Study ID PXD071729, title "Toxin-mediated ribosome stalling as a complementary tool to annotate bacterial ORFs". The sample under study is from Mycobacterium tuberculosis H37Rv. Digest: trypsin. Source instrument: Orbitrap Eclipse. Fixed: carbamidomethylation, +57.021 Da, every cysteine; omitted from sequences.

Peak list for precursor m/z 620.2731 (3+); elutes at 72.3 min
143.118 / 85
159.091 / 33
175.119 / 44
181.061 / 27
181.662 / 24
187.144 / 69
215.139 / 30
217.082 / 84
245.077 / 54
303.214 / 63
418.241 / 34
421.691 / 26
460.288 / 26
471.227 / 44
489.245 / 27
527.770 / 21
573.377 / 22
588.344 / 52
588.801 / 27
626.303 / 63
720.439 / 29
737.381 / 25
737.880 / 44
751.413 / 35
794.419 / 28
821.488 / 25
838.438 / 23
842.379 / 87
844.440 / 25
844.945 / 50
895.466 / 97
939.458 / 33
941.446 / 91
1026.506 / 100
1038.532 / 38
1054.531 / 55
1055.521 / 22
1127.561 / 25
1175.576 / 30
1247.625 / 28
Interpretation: DEENMWLVTDHQGER (0.99)
Elemental formula: C77H115N23O29S
Precursor error: +1.2 ppm
Matched intensity: 36%
Backbone bonds with an ion: 7 of 14
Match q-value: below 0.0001
Protein: Conserved protein (Rv3755c, O86358)
Residues: 91-105
Taxon: Mycobacterium tuberculosis
Ion assignments:
143.118 / 85 none
159.091 / 33 Imm-W
175.119 / 44 y_1+
181.061 / 27 none
181.662 / 24 none
187.144 / 69 none
215.139 / 30 none
217.082 / 84 a_2+
245.077 / 54 b_2+
303.214 / 63 none
418.241 / 34 none
421.691 / 26 y_7++
460.288 / 26 none
471.227 / 44 y_8++
489.245 / 27 y_4+
527.770 / 21 y_9++
573.377 / 22 none
588.344 / 52 none
588.801 / 27 none
626.303 / 63 y_5+
720.439 / 29 none
737.381 / 25 none
737.880 / 44 none
751.413 / 35 none
794.419 / 28 none
821.488 / 25 none
838.438 / 23 none
842.379 / 87 y_7+
844.440 / 25 none
844.945 / 50 none
895.466 / 97 none
939.458 / 33 none
941.446 / 91 y_8+
1026.506 / 100 none
1038.532 / 38 none
1054.531 / 55 y_9+
1055.521 / 22 none
1127.561 / 25 none
1175.576 / 30 none
1247.625 / 28 none
Further peaks fit a co-eluting peptide: SDSETFLIATR, charge 2, m/z 620.31; its peaks: y_4+ 460.288, y_5+ 573.377, y_6+ 720.439, y_7+ 821.488